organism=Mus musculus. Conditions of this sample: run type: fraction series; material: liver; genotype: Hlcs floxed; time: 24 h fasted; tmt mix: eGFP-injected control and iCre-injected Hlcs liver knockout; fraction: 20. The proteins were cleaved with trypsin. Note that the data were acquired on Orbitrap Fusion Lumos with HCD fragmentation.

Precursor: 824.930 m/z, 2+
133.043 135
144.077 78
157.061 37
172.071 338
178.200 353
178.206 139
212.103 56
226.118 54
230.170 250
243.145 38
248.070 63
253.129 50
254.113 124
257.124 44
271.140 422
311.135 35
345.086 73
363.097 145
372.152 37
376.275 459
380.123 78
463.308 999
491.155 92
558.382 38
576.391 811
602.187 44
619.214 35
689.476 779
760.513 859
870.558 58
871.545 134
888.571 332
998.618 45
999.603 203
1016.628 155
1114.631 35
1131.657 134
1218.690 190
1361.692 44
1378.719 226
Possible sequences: {"NGVC(cam)SDQQALLSK(tmt)": 0.99}
Mods: carbamidomethylation on C4 and a TMT 6/10/11-plex tag on K13
Formula: C65[13C]4H118N19[15N]O24S
Calculated monoisotopic mass: 1647.8453 Da
Neutral mass: 1647.845 Da
Residues the ladder does not order: N1-G2
Annotation:
- 463.308: y2+
- 760.513: y5+
- 576.391: y3+
- 689.476: y4+
- 376.275: y1+
- 271.140: b3+
- 172.071: b2+
- 888.571: y6+
- 230.170: cleaved tag
- 1378.719: y10+
- 999.603: y7-NH3+
- 1218.690: y9+
- 1016.628: y7+
- 363.097: internal C(cam)SD
- 133.043: C(cam) immonium
- 871.545: y6-NH3+
- 1131.657: y8+
- 254.113: b3-NH3+
- 491.155: internal C(cam)SDQ
- 144.077: a2+
- 345.086: internal C(cam)SD-H2O
- 248.070: internal C(cam)S
- 870.558: y6-H2O+
- 253.129: b3-H2O+
- 998.618: y7-H2O+
- 1361.692: y10-NH3+
- 257.124: internal QQ
- 243.145: a3+
- 558.382: y3-H2O+
- 372.152: internal DQQ
- 1114.631: y8-NH3+